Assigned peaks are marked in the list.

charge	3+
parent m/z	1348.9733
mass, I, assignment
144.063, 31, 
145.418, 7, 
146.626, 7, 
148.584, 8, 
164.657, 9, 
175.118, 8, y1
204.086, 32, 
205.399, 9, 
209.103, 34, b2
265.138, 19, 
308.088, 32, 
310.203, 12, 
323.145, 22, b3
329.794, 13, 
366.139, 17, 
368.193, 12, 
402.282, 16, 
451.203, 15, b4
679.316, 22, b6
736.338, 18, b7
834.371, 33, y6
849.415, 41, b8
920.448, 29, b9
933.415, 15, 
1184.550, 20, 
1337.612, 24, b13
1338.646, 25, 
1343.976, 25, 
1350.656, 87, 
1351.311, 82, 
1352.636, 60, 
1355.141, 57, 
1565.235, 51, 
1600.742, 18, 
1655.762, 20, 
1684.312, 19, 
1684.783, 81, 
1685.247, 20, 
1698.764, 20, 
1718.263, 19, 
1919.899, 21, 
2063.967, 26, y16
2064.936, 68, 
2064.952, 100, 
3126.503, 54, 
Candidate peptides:
1. AHNQDLGLAGSC[Carbamidomethyl]LPVFSTLPFAYC[Carbamidomethyl]NIHQVC[Carbamidomethyl]HYAQR 90%
Modifications: carbamidomethylation on C12, carbamidomethylation on C24 and carbamidomethylation on C30 | Molecular formula: C178H266N52O51S3 | Explained intensity: 20% | Protein's organism: Homo sapiens | Neutral mass: 4043.898 Da | Order not shown by the fragments: A1-H2, D5-L6, G10-L13, P14-L19, P20-V29, C30-Q34

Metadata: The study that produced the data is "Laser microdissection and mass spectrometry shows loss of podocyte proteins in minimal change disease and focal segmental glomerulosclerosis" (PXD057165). Origin (species): Homo sapiens. Observational proteomic study comparing podocyte proteins in laser-microdissected glomeruli from kidney biopsies of adults with minimal change disease and primary focal segmental glomerulosclerosis against membranous nephropathy (proteinuric control) and time-zero kidney transplant biopsies (nonproteinuric control). Each case was processed and analysed separately by label-free LC-MS/MS. Experimental condition: material: kidney glomeruli (laser-microdissected, FFPE biopsy); clinical group: minimal change disease. Proteins were cut into peptides with trypsin. The experiment used Q Exactive as its mass spectrometer.